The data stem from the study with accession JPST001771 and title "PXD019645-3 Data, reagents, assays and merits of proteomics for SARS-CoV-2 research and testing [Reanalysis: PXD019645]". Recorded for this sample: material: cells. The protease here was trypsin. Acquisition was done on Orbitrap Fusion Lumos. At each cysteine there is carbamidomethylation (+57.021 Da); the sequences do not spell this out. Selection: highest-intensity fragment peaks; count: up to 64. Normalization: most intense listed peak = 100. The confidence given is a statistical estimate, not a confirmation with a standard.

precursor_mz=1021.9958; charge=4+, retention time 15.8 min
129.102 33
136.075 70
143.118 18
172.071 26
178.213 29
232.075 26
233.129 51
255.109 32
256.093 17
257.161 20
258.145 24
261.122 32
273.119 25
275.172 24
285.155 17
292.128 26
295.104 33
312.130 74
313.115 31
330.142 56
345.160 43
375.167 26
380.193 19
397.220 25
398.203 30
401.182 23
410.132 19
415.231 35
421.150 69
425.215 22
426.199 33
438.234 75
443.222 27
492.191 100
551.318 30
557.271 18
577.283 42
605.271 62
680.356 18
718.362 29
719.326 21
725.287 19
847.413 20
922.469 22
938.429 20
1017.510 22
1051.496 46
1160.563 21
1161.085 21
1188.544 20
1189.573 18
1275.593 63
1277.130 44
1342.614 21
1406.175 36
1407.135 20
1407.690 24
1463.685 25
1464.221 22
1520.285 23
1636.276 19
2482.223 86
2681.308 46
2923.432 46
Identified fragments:
ion	m/z
y2 +QK	275.172
y3 +Y	438.234
y4 +I	551.318
y5 +E	680.356
y7 +NQ	922.469
y8 +E	1051.496
y10 +SH	1275.593
y16++	1017.510
y20	2482.223
y21++ +A	1277.130
y23++ +EE	1406.175
b2 +NG	172.071
b3 +T	273.119
b4 +G	330.142
b5 +I	443.222
b6 +N	557.271
y1-H2O	129.102
y2-H2O	257.161
y2-NH3	258.145
b3-H2O	255.109
b3-NH3	256.093
b4-H2O	312.130
b4-NH3	313.115
b5-H2O	425.215
b5-NH3	426.199
a5	415.231
int. CA	232.075
int. PY-CO	233.129
int. PY	261.122
int. GIN	285.155
int. YQ	292.128
int. CAL	345.160
int. NPY	375.167
int. PYC	421.150
int. PYCA	492.191
int. PYCAL	605.271
int. PYCALI	718.362
immonium Y	136.075
Likeliest peptide: NGTGINPYCALIEEAYGLDKIEFLQSHENQEIYQK
Match confidence: very strong, 99%
Modifications: only the fixed ones
Calculated monoisotopic mass: 4083.9524 Da
Mass error: +0.4 ppm
Intensity explained: 70%
Cleavages seen: 16 of 34
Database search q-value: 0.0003
Precursor neutral mass: 4083.954 Da